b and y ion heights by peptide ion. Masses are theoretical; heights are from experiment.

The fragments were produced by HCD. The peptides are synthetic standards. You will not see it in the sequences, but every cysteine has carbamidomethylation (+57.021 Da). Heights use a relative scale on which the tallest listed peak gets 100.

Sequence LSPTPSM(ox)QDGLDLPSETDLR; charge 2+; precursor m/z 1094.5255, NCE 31
175.119 : 10 y1
201.123 : 3 b2
288.203 : 58 y2
298.176 : 3 b3
399.224 : 4 b4
403.230 : 5 y3
504.278 : 12 y4
633.320 : 4 y5
720.352 : 7 y6
803.375 : 2 y14 2+
817.405 : 100 y7
858.403 : 1 b8
895.417 : 52 y16 2+
930.489 : 50 y8
945.941 : 5 y17 2+
973.430 : 7 b9
994.467 : 25 y18 2+
1037.984 : 5 y19 2+
1045.516 : 29 y9
1158.600 : 5 y10
1215.622 : 29 y11
1258.562 : 2 b12
1330.649 : 15 y12
1371.646 : 1 b13
1458.707 : 8 y13
1605.742 : 2 y14
1692.775 : 2 y15
1789.827 : 8 y16

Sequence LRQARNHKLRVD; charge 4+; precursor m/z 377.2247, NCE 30
134.045 : 3 y1
233.113 : 1 y2
270.192 : 8 b2
292.835 : 4 b7 3+
313.198 : 9 b5 2+
315.700 : 11 y5 2+
335.534 : 61 b8 3+
370.220 : 41 b6 2+
384.230 : 4 y6 2+
389.214 : 17 y3
398.251 : 2 b3
425.262 : 31 b10 3+
438.749 : 40 b7 2+
441.251 : 2 y7 2+
464.936 : 2 y11 3+
469.288 : 1 b4
502.298 : 100 y4
502.797 : 8 b8 2+
554.820 : 1 y9 2+
559.339 : 1 b9 2+
630.393 : 18 y5
739.432 : 3 b6

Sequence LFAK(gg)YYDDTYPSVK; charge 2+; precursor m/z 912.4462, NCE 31
147.113 : 9 y1
246.181 : 7 y2
261.160 : 32 b2
332.197 : 8 b3
333.213 : 7 y3
430.266 : 100 y4
574.335 : 15 b4
593.329 : 14 y5
694.377 : 16 y6
737.398 : 11 b5
746.851 : 21 y11 2+
782.370 : 17 y12 2+
809.404 : 16 y7
855.904 : 10 y13 2+
900.461 : 4 b6
924.431 : 31 y8
1087.494 : 62 y9
1231.563 : 3 b9
1250.558 : 85 y10
1394.626 : 4 b10
1492.695 : 9 y11
1563.733 : 10 y12

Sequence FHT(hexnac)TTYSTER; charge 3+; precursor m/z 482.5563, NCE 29
175.119 : 8 y1
285.135 : 100 b2
492.241 : 7 y4
655.305 : 6 y5
756.352 : 9 y6
857.400 : 30 y7

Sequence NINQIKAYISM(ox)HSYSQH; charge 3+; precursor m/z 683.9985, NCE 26
156.077 : 83 y1
228.134 : 33 b2
621.263 : 17 y5
734.338 : 33 y12 2+
790.880 : 17 y13 2+
911.931 : 100 y15 2+
947.959 : 33 b16 2+

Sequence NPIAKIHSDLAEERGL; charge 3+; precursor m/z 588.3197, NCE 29
132.102 : 10 y1
189.123 : 3 y2
212.103 : 13 b2
325.187 : 21 b3
337.677 : 3 y6 2+
345.224 : 4 y3
387.735 : 4 b7 2+
394.219 : 3 y7 2+
396.224 : 4 b4
431.251 : 1 b8 2+
474.267 : 20 y4
488.764 : 13 b9 2+
524.319 : 3 b5
545.306 : 7 b10 2+
563.778 : 26 y10 2+
580.825 : 3 b11 2+
603.310 : 30 y5
620.320 : 17 y11 2+
645.346 : 1 b12 2+
674.347 : 44 y6
684.367 : 24 y12 2+
719.886 : 100 y13 2+
774.462 : 3 b7
776.428 : 50 y14 2+
787.431 : 21 y7
816.429 : 3 b15 2+
824.954 : 20 y15 2+
902.458 : 16 y8
989.490 : 26 y9
1126.549 : 11 y10
1239.633 : 4 y11